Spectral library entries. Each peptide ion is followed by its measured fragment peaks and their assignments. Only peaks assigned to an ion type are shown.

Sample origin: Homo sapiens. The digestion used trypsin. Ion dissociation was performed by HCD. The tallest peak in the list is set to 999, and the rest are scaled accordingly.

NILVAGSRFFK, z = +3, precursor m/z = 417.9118
87.056: 51 = a1
120.081: 71 = immonium F
129.102: 88 = y1-H2O
130.086: 76 = y1-NH3
143.118: 64 = internal VA-CO
147.113: 87 = y1
171.113: 55 = internal VA
185.165: 589 = internal LV-CO
199.181: 39 = internal IL-CO
200.139: 999 = a2
213.160: 240 = internal LV
227.175: 37 = internal IL
228.134: 164 = b2
294.182: 20 = y2
341.218: 29 = b3
371.206: 75 = y6 2+
372.200: 27 = internal AGSR
406.724: 315 = y7 2+
456.258: 297 = y8 2+
471.266: 16 = b9-NH3 2+
512.800: 184 = y9 2+
723.393: 17 = y6-H2O
724.383: 24 = y6-NH3
741.404: 300 = y6
794.424: 51 = y7-H2O
795.418: 71 = y7-NH3
812.441: 959 = y7
911.508: 123 = y8
Posterior probability: 0.99

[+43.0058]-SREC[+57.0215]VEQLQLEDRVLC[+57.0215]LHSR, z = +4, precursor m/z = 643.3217
520.795: 215 = y8 2+
576.219: 435 = b4
578.308: 321 = y9 2+
633.820: 129 = y10-H2O 2+
672.330: 119 = y5
675.286: 543 = b5
699.371: 999 = y11 2+
754.885: 460 = y12-NH3 2+
763.398: 874 = y12 2+
804.328: 610 = b6
819.942: 687 = y13 2+
875.460: 111 = y14-NH3 2+
884.474: 365 = y7
915.373: 111 = b7-NH3
932.390: 549 = b7
948.487: 205 = y15 2+
1045.485: 98 = b8
Posterior probability: 0.99

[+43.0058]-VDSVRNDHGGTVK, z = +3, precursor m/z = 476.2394
110.072: 269 = immonium H
115.087: 999 = a1
129.102: 575 = y1-H2O
130.086: 422 = y1-NH3
143.082: 335 = b1
147.113: 491 = y1
246.181: 291 = y2
461.272: 249 = y5
470.562: 109 = precursor-NH3 3+
540.743: 86 = b10 2+
541.790: 61 = y10 2+
582.262: 153 = b11-H2O 2+
585.305: 272 = y11 2+
598.329: 153 = y6
633.814: 175 = y12-H2O 2+
634.308: 175 = y12-NH3 2+
642.819: 764 = y12 2+
829.377: 101 = b7
Posterior probability: 0.99

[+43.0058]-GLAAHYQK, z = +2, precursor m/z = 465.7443
84.045: 64 = immonium Q-NH3
84.081: 179 = immonium K-NH3
86.097: 999 = immonium L/I
101.035: 53 = b1
110.072: 241 = immonium H
129.102: 257 = y1-H2O
130.087: 165 = y1-NH3
136.076: 61 = immonium Y
147.113: 290 = y1
185.129: 31 = internal LA
186.124: 85 = a2
209.104: 49 = internal AH
214.119: 412 = b2
257.161: 44 = a3
258.144: 60 = y2-NH3
275.171: 50 = y2
280.140: 120 = internal AAH
285.156: 160 = b3
288.152: 51 = y4 2+
292.130: 37 = internal YQ
301.129: 62 = internal HY
323.670: 56 = y5 2+
359.188: 116 = y6 2+
372.167: 55 = internal AHY
415.731: 66 = y7 2+
438.235: 187 = y3
443.201: 69 = internal AAHY
457.230: 67 = precursor-NH3 2+
493.253: 62 = b5
500.225: 38 = internal AHYQ
575.293: 170 = y4
646.330: 179 = y5
717.367: 242 = y6
Posterior probability: 0.99